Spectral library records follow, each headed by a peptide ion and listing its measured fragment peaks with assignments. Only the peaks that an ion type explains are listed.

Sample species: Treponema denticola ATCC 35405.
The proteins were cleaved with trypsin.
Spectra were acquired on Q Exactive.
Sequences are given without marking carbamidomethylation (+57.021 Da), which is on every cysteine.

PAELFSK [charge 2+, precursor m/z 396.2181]
120.081 (100)[F immonium]  129.102 (62)[y1-H2O]  130.086 (41)[y1-NH3]  141.102 (48)[a2]  147.113 (37)[y1]  169.097 (33)[b2]  173.092 (8)[internal AE-CO]  201.087 (39)[internal AE]  207.113 (4)[internal FS-CO]  215.139 (11)[internal EL-CO]
216.134 (17)[y2-H2O]  233.165 (8)[internal LF-CO]  234.145 (54)[y2]  235.106 (9)[internal FS]  243.134 (11)[internal EL]  261.160 (5)[internal LF]  298.139 (35)[b3]  314.171 (30)[internal AEL]  348.192 (4)[internal LFS]  363.202 (5)[y3-H2O]
381.213 (34)[y3]  383.230 (6)[a4]  411.224 (12)[b4]  494.297 (14)[y4]  605.328 (5)[y5-H2O]  623.339 (8)[y5]  694.377 (20)[y6]
Reliability: 99%

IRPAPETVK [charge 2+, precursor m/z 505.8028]
129.102 (100)[y1-H2O]  130.086 (80)[y1-NH3]  141.102 (5)[internal PA-CO]  147.113 (84)[y1]  169.097 (6)[internal PA]  173.128 (15)[internal TV-CO]  199.108 (8)[internal PE-CO]  201.123 (7)[internal TV]  227.102 (11)[internal PE]  228.171 (4)[y2-H2O]
246.181 (20)[y2]  253.166 (64)[b2-NH3]  268.171 (15)[b5++]  270.192 (29)[b2]  310.140 (13)[internal PET-H2O]  328.150 (10)[internal PET]  347.230 (10)[y3]  374.210 (6)[b7-H2O++]  383.220 (7)[b7++]  395.195 (5)[internal PAPE]
421.256 (4)[b4-NH3]  438.282 (38)[b4]  496.798 (5)[prec-H2O++]  573.326 (18)[y5]  636.384 (21)[a6]  664.379 (81)[b6]  737.430 (33)[a7]  741.415 (12)[y7]  747.416 (42)[b7-H2O]  765.426 (56)[b7]
836.499 (57)[a8]  864.496 (11)[b8]
Reliability: 99%